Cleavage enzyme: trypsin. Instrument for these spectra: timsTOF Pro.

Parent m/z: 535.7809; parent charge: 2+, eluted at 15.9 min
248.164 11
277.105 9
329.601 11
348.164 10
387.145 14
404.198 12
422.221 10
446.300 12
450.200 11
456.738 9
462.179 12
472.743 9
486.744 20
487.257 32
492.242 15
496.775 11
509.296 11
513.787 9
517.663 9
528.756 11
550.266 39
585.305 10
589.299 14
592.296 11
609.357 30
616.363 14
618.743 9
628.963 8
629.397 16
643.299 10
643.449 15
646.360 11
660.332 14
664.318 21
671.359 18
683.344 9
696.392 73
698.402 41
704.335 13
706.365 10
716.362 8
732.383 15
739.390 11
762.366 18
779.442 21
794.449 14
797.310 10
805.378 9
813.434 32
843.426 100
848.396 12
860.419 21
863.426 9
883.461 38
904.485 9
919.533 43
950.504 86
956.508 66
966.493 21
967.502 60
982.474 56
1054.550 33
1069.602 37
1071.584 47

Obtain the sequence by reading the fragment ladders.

Taking the precursor at m/z 535.7809 with its charge of 2+, we get a neutral mass of 1069.547 Da.

We read the y series from the C-terminus, starting from water plus a proton (19.018):
y2 248.164: +229.146 = tentatively K + T, order unknown
y4 446.300: +198.136 = tentatively V + V
y5 609.357: +163.057 = Y
y6 696.392: +87.035 = S
y7 843.426: +147.034 = M(+15.99)
y8 956.508: +113.082 = L/I
From the last y ion up to MH+: 114.05 = N

Putting the steps together: NLM[+15.9949]SY<198.136><229.146>. This is not a full sequence. Mass does not tell L from I, so L stands for either.

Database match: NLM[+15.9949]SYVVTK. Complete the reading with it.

198.136 = VV (calculated 198.137)
229.146 = TK (calculated 229.143)
Total: 1069.548 Da calculated, 1069.547 Da from the precursor.

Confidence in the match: 0.99
Peak identities:
843.43: y7
696.39: y6
956.51: y8
609.36: y5
660.33: b6-CH4SO
446.30: y4
248.16: y2
422.22: y7++
805.38: b7-H2O